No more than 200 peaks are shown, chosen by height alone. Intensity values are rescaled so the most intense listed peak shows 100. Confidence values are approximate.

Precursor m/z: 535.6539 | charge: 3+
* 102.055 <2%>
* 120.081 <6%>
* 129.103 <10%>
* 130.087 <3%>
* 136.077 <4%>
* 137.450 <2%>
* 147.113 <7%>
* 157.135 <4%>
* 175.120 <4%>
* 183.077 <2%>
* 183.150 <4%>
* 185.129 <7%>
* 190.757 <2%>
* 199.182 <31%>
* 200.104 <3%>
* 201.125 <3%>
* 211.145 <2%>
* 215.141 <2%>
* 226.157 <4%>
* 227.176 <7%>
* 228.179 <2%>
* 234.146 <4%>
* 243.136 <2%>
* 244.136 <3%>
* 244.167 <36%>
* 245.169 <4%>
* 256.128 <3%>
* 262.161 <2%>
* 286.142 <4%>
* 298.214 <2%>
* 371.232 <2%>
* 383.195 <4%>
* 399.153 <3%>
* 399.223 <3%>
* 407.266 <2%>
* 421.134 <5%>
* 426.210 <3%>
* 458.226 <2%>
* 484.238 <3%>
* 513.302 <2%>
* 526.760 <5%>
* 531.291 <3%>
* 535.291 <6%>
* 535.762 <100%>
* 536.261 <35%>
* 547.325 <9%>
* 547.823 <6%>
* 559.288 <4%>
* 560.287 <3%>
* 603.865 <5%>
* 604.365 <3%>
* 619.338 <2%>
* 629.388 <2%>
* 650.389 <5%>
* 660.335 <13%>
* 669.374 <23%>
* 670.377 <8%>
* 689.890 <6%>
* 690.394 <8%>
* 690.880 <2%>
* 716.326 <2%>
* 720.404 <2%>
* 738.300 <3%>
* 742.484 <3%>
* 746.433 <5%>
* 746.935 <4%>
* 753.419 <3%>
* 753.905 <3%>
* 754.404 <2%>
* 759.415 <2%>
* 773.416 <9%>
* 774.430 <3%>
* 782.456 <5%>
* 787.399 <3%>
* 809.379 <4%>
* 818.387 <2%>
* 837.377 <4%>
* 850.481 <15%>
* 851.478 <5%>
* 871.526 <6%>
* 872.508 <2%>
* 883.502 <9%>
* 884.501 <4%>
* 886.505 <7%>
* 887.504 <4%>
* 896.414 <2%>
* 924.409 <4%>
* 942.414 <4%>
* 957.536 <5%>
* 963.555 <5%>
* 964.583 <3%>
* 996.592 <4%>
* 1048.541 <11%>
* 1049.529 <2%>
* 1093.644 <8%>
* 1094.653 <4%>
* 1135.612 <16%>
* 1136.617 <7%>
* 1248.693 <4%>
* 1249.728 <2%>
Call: LLGDLPLTLPGRDPK (0.99)
Modified residues: none; Molecular formula: C73H125N19O21; Precursor error: +6.3 ppm; Bond coverage: 10 of 14; Protein match: DegT/DnrJ/EryC1/StrS aminotransferase family (DEACI_0259, A0A8S0VVJ4); Protein positions: 263-277; Organism: Acididesulfobacillus acetoxydans; Observed mass: 1603.940 Da; Order taken from the database: G3-D4, P10-D13
Assigned peaks: 129.103 -> y1-H2O; 130.087 -> y1-NH3; 147.113 -> y1; 199.182 -> a2; 226.157 -> y2-H2O; 227.176 -> b2; 228.179 -> b2 M+1; 244.167 -> y2; 245.169 -> y2 M+1; 286.142 -> LGD internal; 371.232 -> a4; 383.195 -> GDLP internal; 399.223 -> b4; 426.210 -> PGRD internal; 547.325 -> y10^2; 547.823 -> y10^2 M+1; 603.865 -> y11^2; 604.365 -> y11^2 M+1; 669.374 -> y6; 670.377 -> y6 M+1; 689.890 -> y13^2; 690.394 -> y13^2 M+1; 746.433 -> y14^2; 746.935 -> y14^2 M+1; 782.456 -> y7; 883.502 -> y8; 884.501 -> y8 M+1; 996.592 -> y9; 1093.644 -> y10; 1094.653 -> y10 M+1

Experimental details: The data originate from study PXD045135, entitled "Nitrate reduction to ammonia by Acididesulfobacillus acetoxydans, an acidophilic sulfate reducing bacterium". Sample from Acididesulfobacillus acetoxydans. Digested with trypsin. Note that the data were acquired on Orbitrap Exploris 480 with HCD fragmentation.